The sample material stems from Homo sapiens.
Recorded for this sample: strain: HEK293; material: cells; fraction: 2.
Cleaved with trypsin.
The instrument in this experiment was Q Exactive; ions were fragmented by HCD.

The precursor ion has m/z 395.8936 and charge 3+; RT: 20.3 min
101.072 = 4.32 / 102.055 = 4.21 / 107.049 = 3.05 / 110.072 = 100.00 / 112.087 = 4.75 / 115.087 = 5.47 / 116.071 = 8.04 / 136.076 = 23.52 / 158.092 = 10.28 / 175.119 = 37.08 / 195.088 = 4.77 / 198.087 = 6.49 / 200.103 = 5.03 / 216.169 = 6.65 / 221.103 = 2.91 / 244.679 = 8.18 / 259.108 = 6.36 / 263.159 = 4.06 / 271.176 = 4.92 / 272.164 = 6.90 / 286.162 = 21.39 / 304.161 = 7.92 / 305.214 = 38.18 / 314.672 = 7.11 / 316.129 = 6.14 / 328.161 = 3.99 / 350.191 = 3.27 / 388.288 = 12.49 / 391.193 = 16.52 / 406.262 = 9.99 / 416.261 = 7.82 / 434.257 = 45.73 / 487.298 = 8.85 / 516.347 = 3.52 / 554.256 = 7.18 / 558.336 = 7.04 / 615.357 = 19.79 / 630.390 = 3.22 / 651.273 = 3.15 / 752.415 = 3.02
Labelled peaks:
175.119 → y1
416.261 → y4
487.298 → y5
558.336 → y6
615.357 → y7
752.415 → y8
434.257 → b1
286.162 → b2^2+
314.672 → b3^2+
350.191 → b4^2+
158.092 → y1-NH3
271.176 → y2-NH3
406.262 → a1
195.088 → HG internal
200.103 → GAA internal
102.055 → imm(E)
110.072 → imm(H)
112.087 → imm(R-NH3)
305.214 → cleaved tag
Top hit: (+304.21)-EHGAAGAIR, fairly high
Theoretical neutral mass: 1184.6587 Da | Backbone bonds with an ion: 6 of 8 | Neutral mass: 1184.659 Da | Order taken from the database: G6-I8